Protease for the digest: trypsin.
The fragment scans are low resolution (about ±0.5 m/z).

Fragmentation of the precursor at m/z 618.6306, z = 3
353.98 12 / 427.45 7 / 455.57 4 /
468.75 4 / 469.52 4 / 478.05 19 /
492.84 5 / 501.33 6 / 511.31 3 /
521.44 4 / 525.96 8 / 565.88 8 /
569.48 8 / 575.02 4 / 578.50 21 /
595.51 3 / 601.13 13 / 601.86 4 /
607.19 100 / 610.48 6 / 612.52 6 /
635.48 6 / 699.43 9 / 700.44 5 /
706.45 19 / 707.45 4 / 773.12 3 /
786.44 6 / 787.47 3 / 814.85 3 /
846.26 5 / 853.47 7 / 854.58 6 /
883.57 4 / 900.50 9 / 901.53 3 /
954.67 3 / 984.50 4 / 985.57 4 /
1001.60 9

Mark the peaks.
353.98 = b7++; 427.45 = b8++; 478.05 = b9++; 501.33 = y9++; 511.31 = y4; 521.44 = b5; 565.88 = y10-H2O++; 575.02 = y10++; 578.50 = b11++; 610.48 = y11++; 612.52 = y5; 635.48 = b6; 699.43 = y6; 700.44 = y6 iso1; 706.45 = b7; 707.45 = b7 iso1; 773.12 = b15++; 786.44 = y7; 787.47 = y7 iso1; 853.47 = b8; 900.50 = y8; 901.53 = y8 iso1; 954.67 = b9; 1001.60 = y9

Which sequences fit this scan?
HAQALNAFTNSSTNSYK
ID confidence: firm, 99%

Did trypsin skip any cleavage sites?
No missed cleavages.

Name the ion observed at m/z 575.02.
The ion y10++ gives the peak at m/z 575.02; it corresponds to the last 10 residues (FTNSSTNSYK), charge 2+.